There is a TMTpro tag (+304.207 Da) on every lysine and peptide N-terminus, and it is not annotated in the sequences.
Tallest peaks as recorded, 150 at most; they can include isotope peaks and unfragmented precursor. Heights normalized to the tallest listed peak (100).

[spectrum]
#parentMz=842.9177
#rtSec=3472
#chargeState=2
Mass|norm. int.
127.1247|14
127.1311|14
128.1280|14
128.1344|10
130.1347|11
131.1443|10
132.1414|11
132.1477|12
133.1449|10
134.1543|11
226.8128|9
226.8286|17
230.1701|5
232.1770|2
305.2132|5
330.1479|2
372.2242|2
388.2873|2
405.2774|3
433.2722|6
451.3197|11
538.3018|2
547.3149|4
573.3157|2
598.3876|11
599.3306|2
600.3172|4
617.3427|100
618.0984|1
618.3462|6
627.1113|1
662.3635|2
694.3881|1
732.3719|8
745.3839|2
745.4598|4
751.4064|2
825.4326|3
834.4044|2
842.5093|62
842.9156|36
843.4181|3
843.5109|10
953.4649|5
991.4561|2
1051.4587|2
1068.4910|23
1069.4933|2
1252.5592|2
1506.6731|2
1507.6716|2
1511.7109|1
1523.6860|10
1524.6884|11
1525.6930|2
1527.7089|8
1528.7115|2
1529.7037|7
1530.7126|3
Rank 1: QNFGSDDPMTIR (0.99)
Modified residues: only the fixed ones
Calculated monoisotopic mass: 1683.8211 Da
Precursor error: -0.2 ppm
Matched intensity: 63%
Cleavages seen: 6 of 11
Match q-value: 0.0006
Taxon: Bdellovibrio bacteriovorus
Neutral mass: 1683.821 Da
Order not fixed by the main ion series: S5-D6, P8-R12
Assigned peaks: 617.3427: y5, 732.3719: y6, 991.4561: y9, 1252.5592: y11, 433.2722: b1, 547.3149: b2, 694.3881: b3, 751.4064: b4, 953.4649: b6, 1068.4910: b7, 372.2242: y3-NH3, 599.3306: y5-H2O, 600.3172: y5-NH3, 1051.4587: b7-NH3, 405.2774: a1, 834.4044: prec-NH3^2, 842.9156: prec^2, 330.1479: internal PMT, 305.2132: tag ion, 127.1247: reporter, 127.1311: reporter, 128.1280: reporter, 128.1344: reporter, 130.1347: reporter, 131.1443: reporter, 132.1414: reporter, 132.1477: reporter, 133.1449: reporter, 134.1543: reporter, 618.3462: y5+i, 843.4181: prec^2+i, 1069.4933: b7+i

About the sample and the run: Sample source (organism): Bdellovibrio bacteriovorus HD100. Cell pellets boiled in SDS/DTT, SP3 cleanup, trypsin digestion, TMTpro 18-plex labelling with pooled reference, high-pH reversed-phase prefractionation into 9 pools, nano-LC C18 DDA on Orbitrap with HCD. Sample details: strain: HD100 and K-12 MG1655; material: cell pellet; genotype: wild type; medium: Ca/HEPES buffer. Digestion of the proteins employed trypsin. Instrument | Orbitrap Fusion Lumos.